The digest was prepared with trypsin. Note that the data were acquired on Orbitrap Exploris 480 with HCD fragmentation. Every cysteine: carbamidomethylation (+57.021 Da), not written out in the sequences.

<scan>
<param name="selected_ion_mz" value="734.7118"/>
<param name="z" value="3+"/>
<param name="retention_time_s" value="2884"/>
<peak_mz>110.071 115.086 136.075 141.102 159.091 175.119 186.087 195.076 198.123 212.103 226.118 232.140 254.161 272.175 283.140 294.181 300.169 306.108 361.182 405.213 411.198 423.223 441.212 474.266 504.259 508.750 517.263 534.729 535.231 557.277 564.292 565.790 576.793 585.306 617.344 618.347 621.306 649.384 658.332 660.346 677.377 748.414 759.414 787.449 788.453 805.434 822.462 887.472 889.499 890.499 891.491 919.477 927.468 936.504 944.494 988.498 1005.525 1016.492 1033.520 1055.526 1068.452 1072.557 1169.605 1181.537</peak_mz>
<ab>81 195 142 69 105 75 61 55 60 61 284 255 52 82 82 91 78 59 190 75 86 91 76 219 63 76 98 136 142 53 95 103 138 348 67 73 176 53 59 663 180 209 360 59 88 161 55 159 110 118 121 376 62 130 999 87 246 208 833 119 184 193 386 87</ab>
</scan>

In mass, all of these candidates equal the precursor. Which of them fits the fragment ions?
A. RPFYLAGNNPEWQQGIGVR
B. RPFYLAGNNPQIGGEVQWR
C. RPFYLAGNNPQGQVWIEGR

Option C. b and y ions matched: 13 for A, 14 for B and 21 for C.

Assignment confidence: 0.99
Fragment assignments:
y8: 944.494
b9: 1033.520
y5: 660.346
y10: 1169.605
b8: 919.477
y6: 759.414
y10^2: 585.306
internal PQ: 226.118
y2: 232.140
a9: 1005.525
y4: 474.266
b6: 748.414
b9-NH3: 1016.492
y9: 1072.557
y3: 361.182
b5: 677.377
b11-NH3^2: 621.306
b7: 805.434
y7: 887.472
immonium Y: 136.075
y10-NH3^2: 576.793
y9-NH3: 1055.526
immonium W: 159.091
b10^2: 565.790
b9^2: 517.263
b4: 564.292
internal PQGQ: 411.198
internal PQG: 283.140
internal WI-CO: 272.175
internal WI: 300.169
b9-NH3^2: 508.750
internal YLAG: 405.213
y1: 175.119
y8-NH3: 927.468
internal QG: 186.087
internal NP: 212.103
internal PQ-CO: 198.123
b12^2: 658.332
b10-NH3^2: 557.277
a5: 649.384
b2: 254.161